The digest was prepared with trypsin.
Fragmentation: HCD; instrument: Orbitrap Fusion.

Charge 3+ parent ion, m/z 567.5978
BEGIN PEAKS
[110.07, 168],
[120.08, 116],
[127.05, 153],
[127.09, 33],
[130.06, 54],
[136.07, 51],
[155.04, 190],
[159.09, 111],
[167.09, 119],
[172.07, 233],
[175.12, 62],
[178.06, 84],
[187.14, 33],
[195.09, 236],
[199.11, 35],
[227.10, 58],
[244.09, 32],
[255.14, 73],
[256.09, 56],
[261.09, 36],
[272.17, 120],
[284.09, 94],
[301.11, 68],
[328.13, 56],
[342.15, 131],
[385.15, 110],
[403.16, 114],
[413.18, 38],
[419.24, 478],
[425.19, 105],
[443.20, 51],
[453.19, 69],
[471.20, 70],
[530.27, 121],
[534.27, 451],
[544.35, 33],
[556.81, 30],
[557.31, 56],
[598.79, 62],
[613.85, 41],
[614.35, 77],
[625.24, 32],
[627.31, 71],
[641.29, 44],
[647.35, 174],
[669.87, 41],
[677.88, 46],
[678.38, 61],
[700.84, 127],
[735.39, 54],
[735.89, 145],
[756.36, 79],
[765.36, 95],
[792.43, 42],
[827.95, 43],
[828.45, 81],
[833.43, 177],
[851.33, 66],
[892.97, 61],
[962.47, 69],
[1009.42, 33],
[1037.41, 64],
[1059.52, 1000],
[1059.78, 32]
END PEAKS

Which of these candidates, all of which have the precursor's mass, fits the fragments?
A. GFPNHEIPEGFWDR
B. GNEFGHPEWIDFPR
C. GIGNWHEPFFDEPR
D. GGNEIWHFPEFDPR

Answer: B
Series b and y, matched ions: 1 for A, 15 for B, 2 for C and 3 for D.

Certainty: secure
Labelled peaks: imm H at 110.07 | imm F at 120.08 | b2-NH3 at 155.04 | imm W at 159.09 | internal GH-CO at 167.09 | b2 at 172.07 | y1 at 175.12 | internal GH at 195.09 | internal PE-CO at 199.11 | internal PE at 227.10 | internal NE at 244.09 | y2-NH3 at 255.14 | y2 at 272.17 | b3-NH3 at 284.09 | b3 at 301.11 | internal FGH at 342.15 | internal PEW at 413.18 | y3 at 419.24 | internal EFGH at 471.20 | y8++ at 530.27 | y4 at 534.27 | y9++ at 598.79 | b6-NH3 at 625.24 | y10++ at 627.31 | internal PEWID at 641.29 | y5 at 647.35 | y11++ at 700.84 | y12-H2O++ at 756.36 | y12++ at 765.36 | y6 at 833.43 | b8-NH3 at 851.33 | y7 at 962.47 | b9-NH3 at 1037.41 | y8 at 1059.52